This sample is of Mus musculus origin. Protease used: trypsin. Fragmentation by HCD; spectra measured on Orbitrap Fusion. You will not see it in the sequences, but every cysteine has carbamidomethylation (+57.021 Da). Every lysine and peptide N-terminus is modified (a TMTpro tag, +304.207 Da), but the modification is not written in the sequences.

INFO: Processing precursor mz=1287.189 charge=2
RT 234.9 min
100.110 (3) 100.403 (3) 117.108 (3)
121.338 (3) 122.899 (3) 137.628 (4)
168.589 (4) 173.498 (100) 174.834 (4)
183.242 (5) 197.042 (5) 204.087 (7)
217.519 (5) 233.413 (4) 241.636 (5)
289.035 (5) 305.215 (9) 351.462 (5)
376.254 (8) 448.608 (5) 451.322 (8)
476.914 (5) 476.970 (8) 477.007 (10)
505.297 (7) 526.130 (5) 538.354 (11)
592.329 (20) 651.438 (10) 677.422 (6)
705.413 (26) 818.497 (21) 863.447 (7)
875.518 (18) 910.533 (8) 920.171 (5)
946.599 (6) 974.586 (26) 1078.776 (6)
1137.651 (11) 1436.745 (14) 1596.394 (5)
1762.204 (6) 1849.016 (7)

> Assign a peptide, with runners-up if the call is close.
#1 AESLIGVYPEQGDCVISK, 99%

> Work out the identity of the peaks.
305.215 is tag ion; 376.254 is b1; 451.322 is y1; 505.297 is b2; 538.354 is y2; 592.329 is b3; 651.438 is y3; 677.422 is a4; 705.413 is b4; 818.497 is b5; 875.518 is b6; 910.533 is y5; 946.599 is a7; 974.586 is b7; 1137.651 is b8; 1436.745 is y10

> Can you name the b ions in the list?
b1, b2, b3, b4, b5, b6, b7 and b8.

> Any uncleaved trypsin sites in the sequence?
Count: 0.

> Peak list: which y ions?
y1, y2, y3, y5 and y10.